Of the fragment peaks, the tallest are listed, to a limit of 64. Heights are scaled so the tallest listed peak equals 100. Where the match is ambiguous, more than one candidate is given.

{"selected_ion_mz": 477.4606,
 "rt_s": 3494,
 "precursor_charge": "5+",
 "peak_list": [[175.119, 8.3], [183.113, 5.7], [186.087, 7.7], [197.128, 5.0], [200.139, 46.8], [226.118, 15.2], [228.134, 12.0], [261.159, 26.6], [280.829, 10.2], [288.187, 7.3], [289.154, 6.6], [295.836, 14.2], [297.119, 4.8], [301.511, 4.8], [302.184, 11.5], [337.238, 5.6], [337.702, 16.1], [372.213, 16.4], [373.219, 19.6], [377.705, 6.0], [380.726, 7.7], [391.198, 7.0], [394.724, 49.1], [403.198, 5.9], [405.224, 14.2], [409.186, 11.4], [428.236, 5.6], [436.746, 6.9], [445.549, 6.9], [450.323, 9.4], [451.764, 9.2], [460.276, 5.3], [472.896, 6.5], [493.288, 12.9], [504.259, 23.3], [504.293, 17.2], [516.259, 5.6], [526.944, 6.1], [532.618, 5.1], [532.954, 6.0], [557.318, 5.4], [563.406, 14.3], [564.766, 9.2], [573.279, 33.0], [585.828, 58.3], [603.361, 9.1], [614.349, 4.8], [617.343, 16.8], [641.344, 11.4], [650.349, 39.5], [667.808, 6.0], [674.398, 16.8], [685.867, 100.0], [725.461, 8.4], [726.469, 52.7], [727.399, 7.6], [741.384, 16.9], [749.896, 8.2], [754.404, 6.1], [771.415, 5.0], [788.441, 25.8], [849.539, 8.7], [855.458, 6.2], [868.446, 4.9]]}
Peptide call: PVAHVVANPQAEGQLQWLNRR [0.99]
Monoisotopic mass: 2382.2669 Da
Matched intensity: 57%
Source protein: Tumor necrosis factor (TNF, P01375)
Taxon: Homo sapiens
Order taken from the database: P1-V2, A3-H4, Q16-R20
Peak assignments:
y1: 175.119
y6++: 436.746
y7++: 493.288
y8++: 557.318
y9++: 585.828
y10++: 650.349
y11++: 685.867
y12++: 749.896
y13+++: 532.618
b2: 197.128
b4: 405.224
b5: 504.293
b6: 603.361
b6++: 302.184
b7: 674.398
b7++: 337.702
b8: 788.441
b8++: 394.724
y3-NH3: 428.236
y5-NH3: 727.399
y10-H2O++: 641.344
y12-NH3++: 741.384
b8-NH3: 771.415
internal AN: 186.087
internal LN-CO: 200.139
internal PQ: 226.118
internal LN: 228.134
y13+++ M+1: 532.954

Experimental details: This sample is of Homo sapiens origin. Recorded for this sample: strain: A549; material: cells; treatment: TNF-alpha; extract: FLAG-TNF receptor complex pull-down, in-gel digestion; method: SILAC labelling; fraction: 8. The protease here was trypsin. Fragmentation = HCD.